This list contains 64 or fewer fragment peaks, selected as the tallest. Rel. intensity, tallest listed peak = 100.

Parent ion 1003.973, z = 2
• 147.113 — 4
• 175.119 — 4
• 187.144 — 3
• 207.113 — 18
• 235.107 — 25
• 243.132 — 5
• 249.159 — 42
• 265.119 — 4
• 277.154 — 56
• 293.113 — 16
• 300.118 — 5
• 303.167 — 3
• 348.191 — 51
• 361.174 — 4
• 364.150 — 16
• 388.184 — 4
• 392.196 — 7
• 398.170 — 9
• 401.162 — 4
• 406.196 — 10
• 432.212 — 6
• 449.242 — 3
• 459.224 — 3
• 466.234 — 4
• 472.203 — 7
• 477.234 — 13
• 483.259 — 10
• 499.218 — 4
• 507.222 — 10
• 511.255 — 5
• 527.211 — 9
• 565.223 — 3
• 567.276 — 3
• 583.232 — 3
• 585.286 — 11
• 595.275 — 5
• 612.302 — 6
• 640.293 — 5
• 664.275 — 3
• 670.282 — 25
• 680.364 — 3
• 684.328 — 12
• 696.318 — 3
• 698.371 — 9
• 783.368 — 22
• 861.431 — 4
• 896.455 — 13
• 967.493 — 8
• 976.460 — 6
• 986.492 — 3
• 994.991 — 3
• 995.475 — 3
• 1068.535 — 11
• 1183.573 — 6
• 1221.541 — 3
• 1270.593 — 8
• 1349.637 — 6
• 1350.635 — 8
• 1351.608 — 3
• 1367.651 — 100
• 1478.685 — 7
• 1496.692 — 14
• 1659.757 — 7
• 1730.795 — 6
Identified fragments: 147.113 [y1]; 392.196 [y3]; 507.222 [y4]; 670.282 [y5]; 783.368 [y6]; 896.455 [y7]; 967.493 [y8]; 1068.535 [y9]; 1183.573 [y10]; 1270.593 [y11]; 1367.651 [y12]; 684.328 [y12²⁺]; 1496.692 [y13]; 1659.757 [y14]; 1730.795 [y15]; 277.154 [b2]; 348.191 [b3]; 511.255 [b4]; 640.293 [b5]; 1349.637 [y12-H2O]; 1350.635 [y12-NH3]; 1478.685 [y13-H2O]; 249.159 [a2]; 483.259 [a4]; 612.302 [a5]; 207.113 [int(YA-CO)]; 235.107 [int(YA)]; 265.119 [int(YE-CO)]; 293.113 [int(YE)]; 300.118 [int(PSD)]; 364.150 [int(AYE)]; 398.170 [int(YAY)]; 472.203 [int(PSDTA)]; 527.211 [int(YAYE)]; 585.286 [int(PSDTAL)]
Candidates, best first: {"LYAYEPSDTALLYDNMK": 0.99}
Modified residues: none
Matched intensity: 81%
Protein match: Anterior gradient protein 2 homolog (Agr2, O88312)
Protein positions: 149-165
Observed mass: 2005.931 Da
Order taken from the database: L1-Y2, N15-M16

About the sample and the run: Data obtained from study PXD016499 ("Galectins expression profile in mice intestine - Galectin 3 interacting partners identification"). The sample was sourced from Mus musculus. Recorded for this sample: strain: C57BL/6; material: jejunum enterocytes. The peptides result from digestion with trypsin. Dissociation method: HCD.